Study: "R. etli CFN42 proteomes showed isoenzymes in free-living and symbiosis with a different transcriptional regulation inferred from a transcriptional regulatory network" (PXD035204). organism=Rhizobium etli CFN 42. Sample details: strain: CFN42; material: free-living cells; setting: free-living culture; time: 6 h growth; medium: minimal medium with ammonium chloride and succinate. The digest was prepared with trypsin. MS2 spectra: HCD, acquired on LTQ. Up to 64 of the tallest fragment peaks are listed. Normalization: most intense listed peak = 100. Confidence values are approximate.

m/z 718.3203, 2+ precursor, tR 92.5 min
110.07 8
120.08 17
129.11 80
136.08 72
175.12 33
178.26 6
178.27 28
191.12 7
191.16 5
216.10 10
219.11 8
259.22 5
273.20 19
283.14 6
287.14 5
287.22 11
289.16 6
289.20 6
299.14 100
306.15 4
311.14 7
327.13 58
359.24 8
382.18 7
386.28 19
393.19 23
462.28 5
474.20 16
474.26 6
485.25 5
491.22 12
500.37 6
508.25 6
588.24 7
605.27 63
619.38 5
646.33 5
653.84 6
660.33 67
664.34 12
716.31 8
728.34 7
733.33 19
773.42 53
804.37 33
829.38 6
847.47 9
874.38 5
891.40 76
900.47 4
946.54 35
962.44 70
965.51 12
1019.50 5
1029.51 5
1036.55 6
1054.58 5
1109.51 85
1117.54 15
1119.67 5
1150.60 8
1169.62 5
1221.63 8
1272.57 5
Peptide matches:
* YYFASAQPDSMR | 99%
Molecular formula: C64H90N16O20S | Monoisotopic mass: 1434.6238 Da | Precursor mass error: +1.6 ppm | Matched intensity: 58% | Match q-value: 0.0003 | Taxon: Rhizobium etli
Fragment ions:
120.08 imm(F)
136.08 imm(Y)
175.12 y1
191.12 int FA-CO
219.11 int FA
283.14 int YF-CO
287.14 int SAQ
299.14 a2
306.15 int FAS
311.14 int YF
327.13 b2
382.18 int YFA
393.19 y3
474.20 b3
588.24 y5-NH3
605.27 y5
716.31 y6-NH3
733.33 y6
804.37 y7
874.38 y8-NH3
891.40 y8
962.44 y9
1109.51 y10
1272.57 y11